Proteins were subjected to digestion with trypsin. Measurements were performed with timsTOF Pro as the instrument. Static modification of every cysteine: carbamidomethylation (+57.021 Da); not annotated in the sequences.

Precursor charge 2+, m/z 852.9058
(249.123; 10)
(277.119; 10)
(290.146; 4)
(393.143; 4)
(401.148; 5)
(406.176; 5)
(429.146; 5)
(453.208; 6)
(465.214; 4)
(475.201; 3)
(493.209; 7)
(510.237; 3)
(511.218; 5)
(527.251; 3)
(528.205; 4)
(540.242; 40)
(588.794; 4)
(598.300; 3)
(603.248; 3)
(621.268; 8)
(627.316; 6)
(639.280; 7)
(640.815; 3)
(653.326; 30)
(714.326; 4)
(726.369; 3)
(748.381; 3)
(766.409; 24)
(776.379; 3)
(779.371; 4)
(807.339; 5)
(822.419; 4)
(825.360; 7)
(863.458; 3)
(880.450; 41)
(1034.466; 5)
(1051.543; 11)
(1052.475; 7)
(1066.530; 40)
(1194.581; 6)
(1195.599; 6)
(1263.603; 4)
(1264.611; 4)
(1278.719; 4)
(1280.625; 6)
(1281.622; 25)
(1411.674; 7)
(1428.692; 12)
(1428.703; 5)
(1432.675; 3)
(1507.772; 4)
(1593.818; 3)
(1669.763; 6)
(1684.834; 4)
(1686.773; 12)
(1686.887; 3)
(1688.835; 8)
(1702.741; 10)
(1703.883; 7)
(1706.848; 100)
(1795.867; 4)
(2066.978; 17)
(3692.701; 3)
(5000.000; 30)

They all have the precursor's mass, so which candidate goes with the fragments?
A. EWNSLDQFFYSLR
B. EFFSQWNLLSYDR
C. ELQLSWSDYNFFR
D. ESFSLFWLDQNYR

Option B. How many b and y ions does each candidate match? 0 for A, 15 for B, 0 for C and 0 for D.

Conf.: almost certain
Fragment ions: 880.450 (y7) | 1066.530 (y8) | 540.242 (y4) | 653.326 (y5) | 1281.622 (y10) | 766.409 (y6) | 1428.692 (y11) | 277.119 (b2) | 249.123 (a2) | 621.268 (b5-18) | 493.209 (b4-18) | 639.280 (b5) | 1411.674 (y11-17) | 825.360 (b6) | 1052.475 (b8) | 1194.581 (y9) | 453.208 (y3) | 1034.466 (b8-18) | 511.218 (b4) | 406.176 (b3-18) | 807.339 (b6-18) | 290.146 (y2) | 1264.611 (y10-18 iso1) | 588.794 (y9-18(2+)) | 1263.603 (y10-18) | 779.371 (y12-18(2+)) | 510.237 (internal FFSQ)